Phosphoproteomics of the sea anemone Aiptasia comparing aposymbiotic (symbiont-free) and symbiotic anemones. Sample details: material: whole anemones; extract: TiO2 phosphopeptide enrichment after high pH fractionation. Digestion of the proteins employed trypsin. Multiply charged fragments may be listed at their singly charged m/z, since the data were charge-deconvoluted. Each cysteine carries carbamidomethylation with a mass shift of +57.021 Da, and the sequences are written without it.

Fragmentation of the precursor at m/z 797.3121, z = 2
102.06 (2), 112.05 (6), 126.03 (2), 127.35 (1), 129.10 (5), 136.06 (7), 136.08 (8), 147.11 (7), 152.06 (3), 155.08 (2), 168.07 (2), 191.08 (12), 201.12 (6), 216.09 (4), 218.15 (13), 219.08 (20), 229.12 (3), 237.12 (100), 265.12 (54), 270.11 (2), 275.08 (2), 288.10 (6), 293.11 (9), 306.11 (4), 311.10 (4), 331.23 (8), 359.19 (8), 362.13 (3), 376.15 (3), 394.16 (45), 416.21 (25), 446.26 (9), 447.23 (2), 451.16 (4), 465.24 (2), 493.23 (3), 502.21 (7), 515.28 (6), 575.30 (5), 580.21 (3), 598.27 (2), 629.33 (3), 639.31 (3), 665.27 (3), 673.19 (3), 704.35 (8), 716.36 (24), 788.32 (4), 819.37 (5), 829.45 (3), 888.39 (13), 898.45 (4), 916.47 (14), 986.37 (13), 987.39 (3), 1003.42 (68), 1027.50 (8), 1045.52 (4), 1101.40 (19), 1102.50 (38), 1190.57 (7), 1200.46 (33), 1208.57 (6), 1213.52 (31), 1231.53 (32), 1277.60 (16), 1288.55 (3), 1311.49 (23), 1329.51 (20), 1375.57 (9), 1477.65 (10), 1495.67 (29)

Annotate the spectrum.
[(147.11, "y1 +K"), (218.15, "y2 +A"), (331.23, "y3 +I"), (446.26, "y4 +D"), (575.30, "y5 +E"), (704.35, "y6 +E"), (819.37, "y7 +D"), (986.37, "y8 +S(ph)"), (1101.40, "y9 +D"), (1200.46, "y10 +V"), (1329.51, "y11 +E"), (265.12, "b2 +TY"), (394.16, "b3 +E"), (493.23, "b4 +V"), (129.10, "y1-18"), (201.12, "y2-17"), (888.39, "y8-98"), (1003.42, "y9-98"), (502.21, "y9-98^2"), (1102.50, "y10-98"), (1231.53, "y11-98"), (1311.49, "y11-18"), (376.15, "b3-18"), (237.12, "a2"), (465.24, "a4"), (229.12, "int(EV)"), (293.11, "int(YE)"), (102.06, "imm(E)"), (136.08, "imm(Y)")]

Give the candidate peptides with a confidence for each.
{"TYEVDS(ph)DEEDIAK": "very strong, 99%"}

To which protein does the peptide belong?
Bromodomain-containing protein 3-like (A0A913XVC0), residues 612 to 624.